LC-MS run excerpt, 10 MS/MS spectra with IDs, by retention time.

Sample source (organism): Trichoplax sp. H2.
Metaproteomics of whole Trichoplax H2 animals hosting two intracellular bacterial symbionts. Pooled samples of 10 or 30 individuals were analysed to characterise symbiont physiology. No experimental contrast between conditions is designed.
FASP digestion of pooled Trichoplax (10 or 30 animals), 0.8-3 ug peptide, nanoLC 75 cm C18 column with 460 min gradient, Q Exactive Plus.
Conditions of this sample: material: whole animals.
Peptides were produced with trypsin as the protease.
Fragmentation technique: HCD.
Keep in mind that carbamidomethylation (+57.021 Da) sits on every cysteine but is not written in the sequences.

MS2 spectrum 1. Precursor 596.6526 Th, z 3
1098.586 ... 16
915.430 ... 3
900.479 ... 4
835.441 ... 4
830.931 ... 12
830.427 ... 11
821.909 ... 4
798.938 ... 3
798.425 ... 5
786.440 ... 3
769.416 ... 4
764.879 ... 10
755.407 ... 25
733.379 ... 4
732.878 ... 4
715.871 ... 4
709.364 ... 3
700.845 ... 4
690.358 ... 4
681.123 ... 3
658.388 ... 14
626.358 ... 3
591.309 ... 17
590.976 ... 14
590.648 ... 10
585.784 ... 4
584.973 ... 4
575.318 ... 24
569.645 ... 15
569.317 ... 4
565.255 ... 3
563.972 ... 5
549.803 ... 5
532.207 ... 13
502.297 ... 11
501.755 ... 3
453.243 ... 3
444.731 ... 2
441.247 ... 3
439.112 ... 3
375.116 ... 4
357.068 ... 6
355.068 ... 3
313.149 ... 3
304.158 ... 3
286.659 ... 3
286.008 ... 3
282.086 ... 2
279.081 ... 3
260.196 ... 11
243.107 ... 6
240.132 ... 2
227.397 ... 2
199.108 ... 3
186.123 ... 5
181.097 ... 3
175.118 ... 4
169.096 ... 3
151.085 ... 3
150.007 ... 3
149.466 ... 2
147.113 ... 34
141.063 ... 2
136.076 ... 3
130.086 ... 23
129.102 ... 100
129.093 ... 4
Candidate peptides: {"KGATM(ox)GKPTNQGVNQLK": "secure, 99%"}
What each peak is: 129.102 [y1-H2O], 147.113 [y1], 575.318 [p-CH4SO+++], 130.086 [y1-NH3], 591.309 [p-NH3+++ isotope], 1098.586 [y10], 658.388 [y6], 590.976 [p-NH3+++], 830.931 [y16++ isotope], 260.196 [y2], 502.297 [y4], 830.427 [y16++], 590.648 [p-H2O+++], 764.879 [b15++], 798.425 [y16-CH4SO++], 186.123 [b2], 549.803 [y10++], 821.909 [y16-NH3++], 690.358 [b7], 700.845 [b14++], 900.479 [y8], 585.784 [b12-NH3++], 715.871 [y13++], 626.358 [b7-CH4SO], 441.247 [b5-CH4SO], 786.440 [y7], 501.755 [b10++], 169.096 [b2-NH3], 313.149 [PTN internal], 444.731 [b9++], 240.132 [b3-NH3]

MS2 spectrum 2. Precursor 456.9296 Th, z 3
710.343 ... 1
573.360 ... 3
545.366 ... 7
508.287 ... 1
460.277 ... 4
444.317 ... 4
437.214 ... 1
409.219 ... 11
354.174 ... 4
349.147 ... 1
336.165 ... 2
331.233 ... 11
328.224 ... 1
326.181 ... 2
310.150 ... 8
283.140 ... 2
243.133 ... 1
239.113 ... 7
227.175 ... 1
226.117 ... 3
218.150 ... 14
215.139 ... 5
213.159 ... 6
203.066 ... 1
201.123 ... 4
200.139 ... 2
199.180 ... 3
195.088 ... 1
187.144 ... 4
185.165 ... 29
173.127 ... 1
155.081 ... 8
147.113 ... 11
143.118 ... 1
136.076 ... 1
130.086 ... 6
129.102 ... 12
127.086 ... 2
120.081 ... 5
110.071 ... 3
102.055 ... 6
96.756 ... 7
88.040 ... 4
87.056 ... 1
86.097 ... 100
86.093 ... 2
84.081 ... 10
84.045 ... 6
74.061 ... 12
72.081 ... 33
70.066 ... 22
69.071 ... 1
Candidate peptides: {"LVPGAGATEIELAK": "probable, 90%"}
What each peak is: 86.097 [imm. L/I], 72.081 [imm. V], 185.165 [a2], 70.066 [imm. P], 218.150 [y2], 129.102 [y1-H2O], 74.061 [y1++], 147.113 [y1], 331.233 [y3], 84.081 [imm. K-NH3], 155.081 [PG internal], 130.086 [y1-NH3], 102.055 [imm. E], 213.159 [b2], 84.045 [imm. E-H2O], 215.139 [EI-CO internal], 201.123 [y2-NH3], 354.174 [PGAGA internal], 460.277 [y4], 573.360 [y5], 226.117 [PGA internal], 283.140 [PGAG internal], 200.139 [y2-H2O], 127.086 [PG-CO internal], 243.133 [EI internal]
Likely also present: THAVVSDLTLLAK/3 at m/z 456.60, with 239.113 [b2], 310.150 [b3], 409.219 [b4], 444.317 [y4], 508.287 [b5], 545.366 [y5], 710.343 [b7]

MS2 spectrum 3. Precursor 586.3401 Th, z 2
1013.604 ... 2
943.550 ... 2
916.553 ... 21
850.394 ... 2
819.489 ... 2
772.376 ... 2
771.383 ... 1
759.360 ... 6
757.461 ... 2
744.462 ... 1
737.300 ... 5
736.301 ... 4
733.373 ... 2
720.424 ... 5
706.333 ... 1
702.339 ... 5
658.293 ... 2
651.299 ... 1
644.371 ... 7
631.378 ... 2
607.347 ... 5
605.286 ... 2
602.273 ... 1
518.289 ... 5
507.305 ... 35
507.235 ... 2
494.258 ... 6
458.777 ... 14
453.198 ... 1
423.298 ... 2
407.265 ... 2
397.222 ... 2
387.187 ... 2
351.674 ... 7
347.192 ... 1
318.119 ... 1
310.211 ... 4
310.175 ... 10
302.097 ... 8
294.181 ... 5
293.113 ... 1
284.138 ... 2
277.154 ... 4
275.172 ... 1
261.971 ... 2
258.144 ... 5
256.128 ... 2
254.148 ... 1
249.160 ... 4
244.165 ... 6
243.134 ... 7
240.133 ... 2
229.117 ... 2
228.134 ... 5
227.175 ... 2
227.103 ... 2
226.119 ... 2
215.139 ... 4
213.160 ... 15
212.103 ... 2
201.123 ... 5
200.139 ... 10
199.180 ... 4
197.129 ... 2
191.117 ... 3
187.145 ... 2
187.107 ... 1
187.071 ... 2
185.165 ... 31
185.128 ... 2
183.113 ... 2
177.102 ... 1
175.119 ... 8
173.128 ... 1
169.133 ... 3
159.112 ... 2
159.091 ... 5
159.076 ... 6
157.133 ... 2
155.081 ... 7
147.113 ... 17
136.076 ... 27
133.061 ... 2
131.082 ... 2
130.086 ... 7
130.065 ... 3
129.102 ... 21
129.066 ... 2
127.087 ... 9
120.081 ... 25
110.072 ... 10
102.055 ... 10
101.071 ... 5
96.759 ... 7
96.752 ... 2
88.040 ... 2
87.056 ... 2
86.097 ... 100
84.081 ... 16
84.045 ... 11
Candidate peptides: {"TGPPVLIFAEK": "secure, 99%"}
What each peak is: 86.097 [imm. L/I], 507.305 [y9++], 185.165 [VL-CO internal], 120.081 [imm. F], 129.102 [y1-H2O], 916.553 [y8], 147.113 [y1], 84.081 [imm. K-NH3], 213.160 [VL internal], 458.777 [y8++], 84.045 [imm. E-H2O], 102.055 [imm. E], 127.087 [GP-CO internal], 155.081 [GP internal], 130.086 [y1-NH3], 159.076 [b2], 494.258 [y4], 720.424 [y6], 228.134 [a3], 258.144 [y2-H2O], 607.347 [y5], 294.181 [PPV internal], 199.180 [LI-CO internal], 310.211 [PVL internal], 169.133 [PV-CO internal], 131.082 [a2], 197.129 [PV internal], 227.175 [LI internal], 819.489 [y7], 256.128 [b3], 423.298 [PVLI internal], 1013.604 [y9], 407.265 [PPVL internal], 347.192 [y3]

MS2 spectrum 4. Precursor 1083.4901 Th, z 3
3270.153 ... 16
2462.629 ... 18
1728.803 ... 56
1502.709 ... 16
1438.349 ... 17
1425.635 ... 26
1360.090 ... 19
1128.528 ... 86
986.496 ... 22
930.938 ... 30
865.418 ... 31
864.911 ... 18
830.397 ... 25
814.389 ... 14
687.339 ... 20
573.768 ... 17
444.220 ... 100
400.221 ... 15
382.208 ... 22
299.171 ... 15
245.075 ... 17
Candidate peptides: {"ANLTMGNCMPIGEMPEGTVVCGVEEKPGDR": "probable, 90%"}
What each peak is: 444.220 [y4], 1128.528 [y21++], 1728.803 [y16], 865.418 [y16++ isotope], 830.397 [y7], 986.496 [y9], 382.208 [b4-H2O], 864.911 [y16++], 573.768 [y10++], 1502.709 [y14], 400.221 [b4], 299.171 [b3]

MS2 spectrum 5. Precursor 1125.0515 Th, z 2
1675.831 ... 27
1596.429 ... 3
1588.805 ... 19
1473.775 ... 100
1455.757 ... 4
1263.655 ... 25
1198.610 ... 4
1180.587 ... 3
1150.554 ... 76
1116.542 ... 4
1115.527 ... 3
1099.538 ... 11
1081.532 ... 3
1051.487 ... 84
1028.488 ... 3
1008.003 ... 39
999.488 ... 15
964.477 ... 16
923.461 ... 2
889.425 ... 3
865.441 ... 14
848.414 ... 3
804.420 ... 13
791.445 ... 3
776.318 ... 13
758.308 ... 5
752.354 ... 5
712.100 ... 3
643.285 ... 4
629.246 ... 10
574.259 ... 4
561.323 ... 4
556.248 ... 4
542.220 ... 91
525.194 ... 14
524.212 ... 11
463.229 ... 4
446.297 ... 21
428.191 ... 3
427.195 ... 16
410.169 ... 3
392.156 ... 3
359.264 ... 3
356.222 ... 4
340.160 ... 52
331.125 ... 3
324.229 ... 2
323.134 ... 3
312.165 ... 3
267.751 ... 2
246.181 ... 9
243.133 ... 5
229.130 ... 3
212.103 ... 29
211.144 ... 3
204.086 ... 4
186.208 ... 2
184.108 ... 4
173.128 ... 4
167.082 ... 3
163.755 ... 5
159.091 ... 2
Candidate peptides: {"FSPNQSDPLIVSCGWDSLVK": "secure, 99%"}
What each peak is: 1473.775 [y13], 542.220 [PNQSD internal], 1051.487 [y9], 1150.554 [y10], 340.160 [PNQ internal], 1008.003 [y18++], 212.103 [PN internal], 1675.831 [y15], 446.297 [y4], 1588.805 [y14], 427.195 [SPNQ internal], 999.488 [y18-NH3++], 776.318 [b7], 804.420 [y7], 1099.538 [b10], 246.181 [y2], 758.308 [b7-H2O], 574.259 [b5], 556.248 [b5-H2O], 1116.542 [p-NH3++], 561.323 [y5], 643.285 [b6-H2O], 1455.757 [y13-H2O], 184.108 [PN-CO internal], 1198.610 [b11], 331.125 [QSD internal], 1180.587 [b11-H2O], 428.191 [b4-H2O], 1081.532 [b10-H2O], 211.144 [PL internal], 359.264 [y3], 159.091 [imm. W], 324.229 [PLI internal]

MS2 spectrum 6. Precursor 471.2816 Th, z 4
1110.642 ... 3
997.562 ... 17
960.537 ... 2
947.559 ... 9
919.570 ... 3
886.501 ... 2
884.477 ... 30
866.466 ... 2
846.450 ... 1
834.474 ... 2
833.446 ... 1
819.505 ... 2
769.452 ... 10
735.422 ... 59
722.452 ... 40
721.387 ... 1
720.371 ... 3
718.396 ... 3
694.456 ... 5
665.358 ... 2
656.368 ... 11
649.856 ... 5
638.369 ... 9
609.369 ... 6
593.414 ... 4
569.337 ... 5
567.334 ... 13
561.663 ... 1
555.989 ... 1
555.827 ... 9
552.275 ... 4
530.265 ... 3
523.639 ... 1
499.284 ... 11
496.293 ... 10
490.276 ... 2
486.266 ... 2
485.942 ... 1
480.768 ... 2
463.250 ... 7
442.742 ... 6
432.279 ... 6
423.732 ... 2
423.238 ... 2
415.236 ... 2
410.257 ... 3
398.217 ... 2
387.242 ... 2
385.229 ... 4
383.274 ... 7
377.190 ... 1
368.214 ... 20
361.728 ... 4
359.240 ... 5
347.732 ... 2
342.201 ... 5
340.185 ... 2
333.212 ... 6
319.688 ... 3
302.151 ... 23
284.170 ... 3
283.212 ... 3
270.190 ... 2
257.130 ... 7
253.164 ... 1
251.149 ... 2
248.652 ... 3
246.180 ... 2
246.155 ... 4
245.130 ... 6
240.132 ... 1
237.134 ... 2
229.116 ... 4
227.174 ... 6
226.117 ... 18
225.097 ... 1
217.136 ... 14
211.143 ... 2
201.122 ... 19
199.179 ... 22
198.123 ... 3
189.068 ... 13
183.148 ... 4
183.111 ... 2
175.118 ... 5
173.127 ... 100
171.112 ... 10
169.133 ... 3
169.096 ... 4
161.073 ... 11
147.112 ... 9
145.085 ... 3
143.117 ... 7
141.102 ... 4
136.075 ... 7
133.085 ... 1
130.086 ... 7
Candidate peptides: {"SILIRPLEPQPAAHLAR": "secure, 99%"}
What each peak is: 173.127 [a2], 735.422 [y7], 368.214 [y7++], 201.122 [b2], 567.334 [y5], 496.293 [y4], 638.369 [y6], 383.274 [LIR internal], 359.240 [y3], 175.118 [y1], 246.155 [y2], 319.688 [y6++], 248.652 [y4++], 284.170 [y5++], 718.396 [y7-NH3], 340.185 [PLE internal], 490.276 [PAAHL internal], 423.732 [y8-NH3++], 960.537 [y9], 183.111 [b2-H2O], 480.768 [y9++], 485.942 [y13+++], 846.450 [y8-NH3], 377.190 [PAAH internal], 523.639 [y14+++], 240.132 [PAA internal]

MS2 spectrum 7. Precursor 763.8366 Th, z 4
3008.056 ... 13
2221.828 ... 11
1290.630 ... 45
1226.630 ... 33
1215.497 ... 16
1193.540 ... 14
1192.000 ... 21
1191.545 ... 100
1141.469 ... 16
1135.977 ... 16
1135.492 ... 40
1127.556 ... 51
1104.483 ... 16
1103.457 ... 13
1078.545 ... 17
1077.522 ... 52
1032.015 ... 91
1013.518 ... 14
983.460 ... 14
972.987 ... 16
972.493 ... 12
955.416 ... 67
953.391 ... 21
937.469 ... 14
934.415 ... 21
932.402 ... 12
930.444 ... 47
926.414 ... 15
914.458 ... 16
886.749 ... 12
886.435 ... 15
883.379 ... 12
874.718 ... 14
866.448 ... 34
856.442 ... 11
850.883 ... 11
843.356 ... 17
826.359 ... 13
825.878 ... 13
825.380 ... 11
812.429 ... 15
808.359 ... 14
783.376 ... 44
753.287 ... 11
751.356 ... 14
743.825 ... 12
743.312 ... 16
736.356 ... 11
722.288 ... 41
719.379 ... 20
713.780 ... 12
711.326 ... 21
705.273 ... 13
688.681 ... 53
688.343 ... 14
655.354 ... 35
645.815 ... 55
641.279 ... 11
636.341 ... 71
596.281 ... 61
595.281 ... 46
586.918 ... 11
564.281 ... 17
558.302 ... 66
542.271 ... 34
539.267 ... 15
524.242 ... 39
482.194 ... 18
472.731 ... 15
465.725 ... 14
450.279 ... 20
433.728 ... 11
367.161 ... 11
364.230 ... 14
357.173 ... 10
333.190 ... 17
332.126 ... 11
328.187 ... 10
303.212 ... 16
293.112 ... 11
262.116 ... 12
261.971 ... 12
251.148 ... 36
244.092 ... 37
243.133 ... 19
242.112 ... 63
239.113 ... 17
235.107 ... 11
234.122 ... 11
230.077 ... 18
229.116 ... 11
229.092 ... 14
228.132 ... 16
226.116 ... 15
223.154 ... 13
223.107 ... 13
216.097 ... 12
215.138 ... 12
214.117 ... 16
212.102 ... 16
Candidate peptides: {"STAGDTHLGGEDFDNNMVNFFM(ox)GEFKR": "secure, 99%"}
What each peak is: 1191.545 [y9], 636.341 [y5], 955.416 [y25+++], 242.112 [b3-H2O], 596.281 [y9++], 645.815 [y10++], 1077.522 [y8], 1127.556 [y9-CH4SO], 930.444 [y7], 1290.630 [y10], 783.376 [b8], 1135.492 [b21++], 244.092 [AGD internal], 866.448 [y7-CH4SO], 1226.630 [y10-CH4SO], 711.326 [y11++], 1192.000 [y20++], 719.379 [y6-CH4SO], 450.279 [y3], 564.281 [y9-CH4SO++], 303.212 [y2], 1141.469 [b12], 228.132 [LGG internal], 539.267 [y8++], 1013.518 [y8-CH4SO], 465.725 [y7++], 825.878 [y13++ isotope], 433.728 [y7-CH4SO++], 825.380 [y13++], 357.173 [LGGE internal]

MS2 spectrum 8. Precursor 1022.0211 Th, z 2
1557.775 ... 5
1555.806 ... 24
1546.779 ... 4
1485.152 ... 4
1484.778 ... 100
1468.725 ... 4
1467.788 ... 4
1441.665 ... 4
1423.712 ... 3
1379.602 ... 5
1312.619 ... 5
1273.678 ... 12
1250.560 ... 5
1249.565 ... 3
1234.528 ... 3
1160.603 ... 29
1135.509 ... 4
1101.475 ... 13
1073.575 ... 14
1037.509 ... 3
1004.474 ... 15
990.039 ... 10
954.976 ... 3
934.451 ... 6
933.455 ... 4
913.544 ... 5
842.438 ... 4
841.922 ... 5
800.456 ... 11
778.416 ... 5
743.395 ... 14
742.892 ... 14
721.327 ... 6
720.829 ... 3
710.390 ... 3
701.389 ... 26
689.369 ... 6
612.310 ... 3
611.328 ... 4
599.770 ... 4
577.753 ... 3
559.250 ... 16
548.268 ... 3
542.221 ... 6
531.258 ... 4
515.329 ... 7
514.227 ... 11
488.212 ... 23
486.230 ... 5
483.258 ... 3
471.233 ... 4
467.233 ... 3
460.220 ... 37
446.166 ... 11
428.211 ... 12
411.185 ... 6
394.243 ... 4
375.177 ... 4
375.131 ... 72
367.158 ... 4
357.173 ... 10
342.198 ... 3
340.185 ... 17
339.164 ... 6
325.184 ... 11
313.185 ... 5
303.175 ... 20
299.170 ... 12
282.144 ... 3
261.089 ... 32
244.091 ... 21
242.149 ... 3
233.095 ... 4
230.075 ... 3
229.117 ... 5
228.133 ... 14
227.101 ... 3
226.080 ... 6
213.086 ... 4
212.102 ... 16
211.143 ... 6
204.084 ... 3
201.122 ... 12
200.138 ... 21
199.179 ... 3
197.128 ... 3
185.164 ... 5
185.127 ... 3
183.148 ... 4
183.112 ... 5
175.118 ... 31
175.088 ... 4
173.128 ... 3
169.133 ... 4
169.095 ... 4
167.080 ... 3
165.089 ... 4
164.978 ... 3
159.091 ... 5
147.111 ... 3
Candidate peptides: {"MENIAPNLSCLVGELVGAR": "secure, 99%"}
What each peak is: 1484.778 [y14], 375.131 [b3], 460.220 [a4], 261.089 [b2], 175.118 [y1], 1160.603 [y11], 701.389 [y7], 1555.806 [y15], 488.212 [b4], 244.091 [EN internal], 200.138 [NI-CO internal], 303.175 [y3], 559.250 [b5], 212.102 [PN internal], 228.133 [NI internal], 743.395 [y14++ isotope], 742.892 [y14++], 1073.575 [y10], 299.170 [NIA internal], 201.122 [LS internal], 1273.678 [y12], 428.211 [ENIA internal], 800.456 [y8], 325.184 [PNL internal], 357.173 [ENI internal], 515.329 [y5], 542.221 [b5-NH3], 339.164 [ENI-H2O internal], 226.080 [EN-H2O internal], 778.416 [y15++], 183.112 [LS-H2O internal], 913.544 [y9], 531.258 [a5], 233.095 [a2], 169.095 [AP internal], 173.128 [LS-CO internal], 342.198 [ELV internal], 185.127 [IA internal]

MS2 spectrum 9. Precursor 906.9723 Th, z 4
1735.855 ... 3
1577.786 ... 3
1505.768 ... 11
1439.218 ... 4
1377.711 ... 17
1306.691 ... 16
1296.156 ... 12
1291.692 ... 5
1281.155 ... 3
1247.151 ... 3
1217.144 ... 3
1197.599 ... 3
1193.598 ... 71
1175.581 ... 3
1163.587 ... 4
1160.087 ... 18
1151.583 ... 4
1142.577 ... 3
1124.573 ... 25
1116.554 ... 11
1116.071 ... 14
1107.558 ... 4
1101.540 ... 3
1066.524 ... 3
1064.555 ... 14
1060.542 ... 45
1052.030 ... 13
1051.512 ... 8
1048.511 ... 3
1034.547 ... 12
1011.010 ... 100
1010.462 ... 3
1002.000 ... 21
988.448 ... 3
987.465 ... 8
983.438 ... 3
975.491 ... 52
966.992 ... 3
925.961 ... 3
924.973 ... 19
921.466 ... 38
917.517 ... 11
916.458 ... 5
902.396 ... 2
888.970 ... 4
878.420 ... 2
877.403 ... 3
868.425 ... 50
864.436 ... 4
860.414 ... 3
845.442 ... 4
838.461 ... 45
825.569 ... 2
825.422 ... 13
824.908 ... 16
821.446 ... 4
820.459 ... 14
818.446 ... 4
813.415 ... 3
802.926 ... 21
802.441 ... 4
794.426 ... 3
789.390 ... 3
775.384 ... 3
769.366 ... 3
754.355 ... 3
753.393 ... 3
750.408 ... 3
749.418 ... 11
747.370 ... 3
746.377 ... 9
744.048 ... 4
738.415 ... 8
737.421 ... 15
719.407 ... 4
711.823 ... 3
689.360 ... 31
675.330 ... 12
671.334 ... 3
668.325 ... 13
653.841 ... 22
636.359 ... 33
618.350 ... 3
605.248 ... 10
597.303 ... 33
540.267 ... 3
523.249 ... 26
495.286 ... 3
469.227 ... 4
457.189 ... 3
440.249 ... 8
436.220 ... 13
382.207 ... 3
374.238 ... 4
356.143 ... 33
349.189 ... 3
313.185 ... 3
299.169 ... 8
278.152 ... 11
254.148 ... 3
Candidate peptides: {"(pyro)-QLSKPVTTPEEIAQVATISANGDKEIGDLISSAMK": "secure, 99%"}
What each peak is: 1011.010 [y20++], 1193.598 [b11], 975.491 [y19++], 868.425 [y17++], 838.461 [b8], 1060.542 [y21++], 921.466 [y9], 597.303 [b11++], 356.143 [PEE internal], 689.360 [b13++], 523.249 [y5], 1124.573 [y22++], 653.841 [b12++], 1002.000 [y20-H2O++], 802.926 [b15++], 924.973 [y18++], 1160.087 [y23++], 1377.711 [b13], 1306.691 [b12], 824.908 [y16++], 737.421 [b7], 820.459 [b8-H2O], 1116.071 [y22-NH3++], 1064.555 [b10], 668.325 [PEEIAQ internal], 436.220 [y4], 1052.030 [y21-NH3++], 1296.156 [b25++], 1034.547 [y10], 749.418 [y7], 1505.768 [b14], 278.152 [y2], 440.249 [b4], 299.169 [AQV internal], 916.458 [y18-NH3++], 1291.692 [y12], 864.436 [y8], 1163.587 [y11], 1151.583 [y23-NH3++], 821.446 [b8-NH3], 469.227 [PEEI internal], 888.970 [b17++], 719.407 [b7-H2O], 1175.581 [b11-H2O], 313.185 [SKP internal], 1735.855 [y17], 789.390 [y15++], 1577.786 [y15], 457.189 [TPEE internal], 540.267 [PEEIA internal], 618.350 [b6-H2O], 1281.155 [y25++], 349.189 [y3], 753.393 [b14++]

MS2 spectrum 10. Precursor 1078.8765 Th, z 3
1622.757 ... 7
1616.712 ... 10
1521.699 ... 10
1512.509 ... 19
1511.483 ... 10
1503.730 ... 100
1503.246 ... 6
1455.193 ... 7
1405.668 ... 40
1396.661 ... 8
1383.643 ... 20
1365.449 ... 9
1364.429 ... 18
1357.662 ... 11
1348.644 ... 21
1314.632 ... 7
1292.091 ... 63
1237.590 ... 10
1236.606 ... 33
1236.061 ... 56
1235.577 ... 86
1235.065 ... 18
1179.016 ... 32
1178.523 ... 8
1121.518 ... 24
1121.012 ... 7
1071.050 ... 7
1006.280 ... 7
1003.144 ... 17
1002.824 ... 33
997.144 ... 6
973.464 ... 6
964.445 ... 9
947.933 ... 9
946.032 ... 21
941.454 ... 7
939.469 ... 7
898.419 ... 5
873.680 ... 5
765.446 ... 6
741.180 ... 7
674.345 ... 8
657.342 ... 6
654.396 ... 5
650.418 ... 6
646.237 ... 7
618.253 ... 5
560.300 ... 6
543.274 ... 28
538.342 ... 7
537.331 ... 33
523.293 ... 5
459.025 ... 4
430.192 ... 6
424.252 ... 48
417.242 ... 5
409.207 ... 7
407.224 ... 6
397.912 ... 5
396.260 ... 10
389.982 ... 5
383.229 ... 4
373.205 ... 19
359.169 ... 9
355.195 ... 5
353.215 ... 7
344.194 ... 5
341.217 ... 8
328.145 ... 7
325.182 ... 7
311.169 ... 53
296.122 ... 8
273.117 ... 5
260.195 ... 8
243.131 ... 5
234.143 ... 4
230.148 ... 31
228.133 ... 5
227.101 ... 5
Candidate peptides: {"TKPVNLIIDAFESGQTHFGENYVQELER": "probable, 90%"}
What each peak is: 1236.606 [y10], 230.148 [b2], 1383.643 [y11], 1235.065 [y21++], 1396.661 [y24-NH3++], 1178.523 [y20++], 674.345 [y5], 1121.012 [y19++], 1503.246 [y26++], 417.242 [y3], 523.293 [b5-NH3]